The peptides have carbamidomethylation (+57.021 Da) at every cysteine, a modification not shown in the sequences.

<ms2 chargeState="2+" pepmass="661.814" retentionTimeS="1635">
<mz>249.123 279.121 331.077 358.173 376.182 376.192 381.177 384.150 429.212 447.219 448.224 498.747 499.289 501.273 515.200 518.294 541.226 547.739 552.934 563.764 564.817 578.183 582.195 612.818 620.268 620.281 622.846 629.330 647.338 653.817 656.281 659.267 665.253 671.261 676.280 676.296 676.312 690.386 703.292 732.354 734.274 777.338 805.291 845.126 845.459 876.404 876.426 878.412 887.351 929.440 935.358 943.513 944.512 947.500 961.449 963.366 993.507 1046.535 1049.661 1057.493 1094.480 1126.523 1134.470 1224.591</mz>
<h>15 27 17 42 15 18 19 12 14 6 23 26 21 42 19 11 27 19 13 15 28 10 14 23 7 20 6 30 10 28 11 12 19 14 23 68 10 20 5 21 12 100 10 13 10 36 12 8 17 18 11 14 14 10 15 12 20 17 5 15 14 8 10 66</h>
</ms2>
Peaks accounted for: 249.123 = a2, 358.173 = b3-H2O, 376.182 = b3, 429.212 = b4-H2O, 447.219 = b4, 629.330 = b6-H2O, 647.338 = b6, 659.267 = y6-NH3, 676.296 = y6, 777.338 = y7, 876.404 = y8, 929.440 = y9-H2O
Interpretation: EFVAVTGAEEDR, strong, 90%
Molecular formula: C56H87N15O22 | Monoisotopic mass: 1321.6150 Da | Measured neutral mass: 1321.613 Da | Stretches of unproven order: E1-V3, G7-R12

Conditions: This one is from Homo sapiens. Sample conditions: strain: HEK293T; material: cell lysate; extract: TiO2 phosphopeptide enrichment. Protease: trypsin.